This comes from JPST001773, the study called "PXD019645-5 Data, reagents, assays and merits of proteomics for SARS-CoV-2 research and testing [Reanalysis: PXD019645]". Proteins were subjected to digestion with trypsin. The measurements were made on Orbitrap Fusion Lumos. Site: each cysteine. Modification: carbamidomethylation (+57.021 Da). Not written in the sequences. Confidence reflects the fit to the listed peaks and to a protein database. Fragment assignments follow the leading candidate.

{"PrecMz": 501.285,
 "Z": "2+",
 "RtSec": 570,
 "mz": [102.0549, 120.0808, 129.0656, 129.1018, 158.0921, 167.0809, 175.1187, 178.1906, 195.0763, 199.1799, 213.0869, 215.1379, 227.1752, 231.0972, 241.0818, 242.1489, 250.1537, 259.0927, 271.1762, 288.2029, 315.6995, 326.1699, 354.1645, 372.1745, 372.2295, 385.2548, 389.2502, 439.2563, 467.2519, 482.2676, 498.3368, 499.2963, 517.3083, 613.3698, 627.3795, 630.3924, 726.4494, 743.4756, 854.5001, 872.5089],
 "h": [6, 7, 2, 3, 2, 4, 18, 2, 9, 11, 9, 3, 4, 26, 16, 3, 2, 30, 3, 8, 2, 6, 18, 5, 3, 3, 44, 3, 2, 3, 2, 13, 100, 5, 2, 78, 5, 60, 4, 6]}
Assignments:
- 175.1187: y1 +R
- 288.2029: y2 +L
- 389.2502: y3 +T
- 517.3083: y4 +Q
- 630.3924: y5 +L
- 315.6995: y5²⁺
- 743.4756: y6 +L
- 259.0927: b2 +EE
- 372.1745: b3 +L
- 158.0921: y1-NH3
- 271.1762: y2-NH3
- 499.2963: y4-H2O
- 250.1537: y4-H2O²⁺
- 613.3698: y5-NH3
- 726.4494: y6-NH3
- 854.5001: y7-H2O
- 241.0818: b2-H2O
- 354.1645: b3-H2O
- 467.2519: b4-H2O
- 102.0549: a1
- 231.0972: a2
- 199.1799: int LL-CO
- 215.1379: int TL
- 227.1752: int LL
- 242.1489: int LQ
Ranked matches:
#1 EELLQTLR - 0.99
Mods: none
Molecular formula: C43H76N12O15
Intensity explained: 88%
Bond coverage: 6 of 7
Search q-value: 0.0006
Measured neutral mass: 1000.555 Da